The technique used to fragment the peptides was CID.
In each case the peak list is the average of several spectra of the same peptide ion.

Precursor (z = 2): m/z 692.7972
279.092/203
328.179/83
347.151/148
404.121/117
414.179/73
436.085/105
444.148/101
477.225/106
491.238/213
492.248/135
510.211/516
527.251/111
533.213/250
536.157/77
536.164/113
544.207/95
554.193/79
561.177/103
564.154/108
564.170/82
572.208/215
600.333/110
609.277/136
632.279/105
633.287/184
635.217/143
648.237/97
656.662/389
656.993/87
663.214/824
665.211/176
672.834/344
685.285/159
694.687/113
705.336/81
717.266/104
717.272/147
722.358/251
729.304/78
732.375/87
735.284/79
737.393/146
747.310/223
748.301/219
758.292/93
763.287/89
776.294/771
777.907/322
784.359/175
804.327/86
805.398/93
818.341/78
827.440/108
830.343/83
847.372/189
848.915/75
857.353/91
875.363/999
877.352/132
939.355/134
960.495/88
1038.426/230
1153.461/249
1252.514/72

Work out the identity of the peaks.
347.151 (y3 +DVN), 510.211 (y4 +Y), 609.277 (y5 +V), 722.358 (y6 +L), 404.121 (b4), 564.154 (b5 +C[Carbamidomethyl]), 663.214 (b6 +V), 776.294 (b7 +L), 875.363 (b8 +V), 1038.426 (b9 +Y), 1153.461 (b10 +D), 1252.514 (b11 +V), 705.336 (y6-NH3), 758.292 (b7-H2O), 857.353 (b8-H2O), 536.157 (a5), 635.217 (a6), 748.301 (a7), 847.372 (a8), 279.092 (int(YD)), 436.085 (int(DC[Carbamidomethyl]C[Carbamidomethyl])), 477.225 (int(VYDV)), 491.238 (int(LVYD)), 533.213 (int(C[Carbamidomethyl]C[Carbamidomethyl]VL)), 492.248 (int(LVYD) M+1)

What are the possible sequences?
GADC[Carbamidomethyl]C[Carbamidomethyl]VLVYDVN, 0.99

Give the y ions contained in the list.
y3, y4, y5 and y6.

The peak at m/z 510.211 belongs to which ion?
Peak at m/z 510.211, assigned y4: the last 4 residues (YDVN), charge 1+.

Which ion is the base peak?
Assignment for m/z 875.363: b8, i.e. the first 8 residues (GADCCVLV), charge 1+.

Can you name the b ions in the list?
b4, b5, b6, b7, b8, b9, b10 and b11.